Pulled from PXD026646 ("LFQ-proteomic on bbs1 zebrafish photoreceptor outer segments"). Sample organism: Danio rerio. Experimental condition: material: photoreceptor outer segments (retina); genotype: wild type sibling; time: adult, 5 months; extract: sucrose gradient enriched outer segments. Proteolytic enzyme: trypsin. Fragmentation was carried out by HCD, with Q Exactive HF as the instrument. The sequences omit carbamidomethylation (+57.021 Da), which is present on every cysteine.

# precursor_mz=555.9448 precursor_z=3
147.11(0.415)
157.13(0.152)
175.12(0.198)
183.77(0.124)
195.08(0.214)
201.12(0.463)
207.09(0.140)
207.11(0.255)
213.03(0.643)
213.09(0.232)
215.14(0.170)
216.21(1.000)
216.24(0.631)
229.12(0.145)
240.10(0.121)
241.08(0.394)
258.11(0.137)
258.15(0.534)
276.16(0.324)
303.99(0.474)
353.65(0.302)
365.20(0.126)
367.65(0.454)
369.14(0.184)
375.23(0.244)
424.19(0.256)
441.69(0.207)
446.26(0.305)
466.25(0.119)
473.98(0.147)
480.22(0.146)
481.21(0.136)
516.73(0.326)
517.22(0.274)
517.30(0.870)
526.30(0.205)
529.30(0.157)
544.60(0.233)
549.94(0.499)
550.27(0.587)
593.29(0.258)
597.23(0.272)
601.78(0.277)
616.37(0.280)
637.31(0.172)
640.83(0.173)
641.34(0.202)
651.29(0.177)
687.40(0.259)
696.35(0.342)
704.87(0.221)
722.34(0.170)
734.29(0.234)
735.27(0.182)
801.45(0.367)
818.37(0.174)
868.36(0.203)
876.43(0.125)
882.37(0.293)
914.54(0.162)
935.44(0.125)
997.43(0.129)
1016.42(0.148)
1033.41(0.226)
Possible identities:
  QEQNDHLNAVAAVEK [confident, 99%]
PTMs: none
Chemical formula: C69H112N22O26
Calculated mass: 1664.8118 Da
Precursor error: +0.5 ppm
Intensity explained: 56%
Cleavages seen: 12 of 14
Taxon: Danio rerio
Fragment annotation: {"y5": 517.30, "precursor-NH3³⁺": 550.27, "y2-H2O": 258.15, "precursor-H2O³⁺": 549.94, "int VE-CO": 201.12, "b6-H2O²⁺": 367.65, "y1": 147.11, "b2-NH3": 241.08, "y8": 801.45, "y13-NH3²⁺": 696.35, "b9-H2O²⁺": 516.73, "y2": 276.16, "y4": 446.26, "y6": 616.37, "b11-H2O²⁺": 601.78, "b9-NH3²⁺": 517.22, "b5-H2O": 597.23, "y7": 687.40, "b7-H2O²⁺": 424.19, "y3": 375.23, "b6-H2O": 734.29, "y13²⁺": 704.87, "y10²⁺": 526.30, "b3-NH3": 369.14, "b6-NH3": 735.27, "y12²⁺": 640.83, "b12-H2O²⁺": 637.31, "y9": 914.54, "int NDHL": 480.22, "int VE": 229.12, "b2": 258.11, "b8-H2O²⁺": 481.21, "b2-H2O": 240.10}